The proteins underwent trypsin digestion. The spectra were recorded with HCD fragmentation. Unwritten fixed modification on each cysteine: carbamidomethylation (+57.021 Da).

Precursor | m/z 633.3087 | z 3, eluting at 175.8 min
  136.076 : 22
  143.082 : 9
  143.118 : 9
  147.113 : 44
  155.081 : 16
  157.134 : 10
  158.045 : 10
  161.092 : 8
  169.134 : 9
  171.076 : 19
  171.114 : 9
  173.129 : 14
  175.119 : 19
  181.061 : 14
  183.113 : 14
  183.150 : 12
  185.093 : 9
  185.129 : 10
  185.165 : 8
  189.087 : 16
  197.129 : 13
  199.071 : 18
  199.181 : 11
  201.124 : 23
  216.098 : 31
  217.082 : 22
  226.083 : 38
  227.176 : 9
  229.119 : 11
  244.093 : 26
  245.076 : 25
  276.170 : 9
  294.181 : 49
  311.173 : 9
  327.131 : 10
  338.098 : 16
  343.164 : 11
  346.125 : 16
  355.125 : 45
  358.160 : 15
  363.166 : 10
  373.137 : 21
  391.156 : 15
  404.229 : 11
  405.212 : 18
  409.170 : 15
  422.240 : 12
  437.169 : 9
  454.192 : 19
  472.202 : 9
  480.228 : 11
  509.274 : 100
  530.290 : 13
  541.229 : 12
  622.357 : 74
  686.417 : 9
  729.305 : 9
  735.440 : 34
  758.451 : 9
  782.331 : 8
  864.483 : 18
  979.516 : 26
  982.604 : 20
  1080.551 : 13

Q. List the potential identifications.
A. ENEVSTSATDELLSQFK
Confidence: 99%

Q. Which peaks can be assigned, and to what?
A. 147.113 = y1, 161.092 = int. ST-CO, 171.076 = int. ST-H2O, 173.129 = int. LS-CO, 183.113 = int. LS-H2O, 189.087 = int. ST, 199.071 = int. TD-H2O, 199.181 = int. LL-CO, 201.124 = int. LS, 216.098 = a2, 217.082 = int. TD, 226.083 = b2-H2O, 227.176 = int. LL, 229.119 = int. EV, 244.093 = b2, 245.076 = int. DE, 276.170 = y2-H2O, 294.181 = y2, 343.164 = int. NEV, 346.125 = int. TDE, 355.125 = b3-H2O, 358.160 = int. DEL, 363.166 = int. SQF, 373.137 = b3, 404.229 = y3-H2O, 405.212 = y3-NH3, 422.240 = y3, 454.192 = b4-H2O, 472.202 = b4, 509.274 = y4, 541.229 = b5-H2O, 622.357 = y5, 729.305 = b7-H2O, 735.440 = y6, 864.483 = y7, 979.516 = y8, 1080.551 = y9

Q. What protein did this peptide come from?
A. Chromodomain-helicase-DNA-binding protein 2 (CHD2, O14647), residues 1006 to 1022.

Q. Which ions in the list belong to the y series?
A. y1, y2, y3, y4, y5, y6, y7, y8 and y9.

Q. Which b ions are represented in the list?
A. b2, b3 and b4.

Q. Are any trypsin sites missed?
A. No site was missed.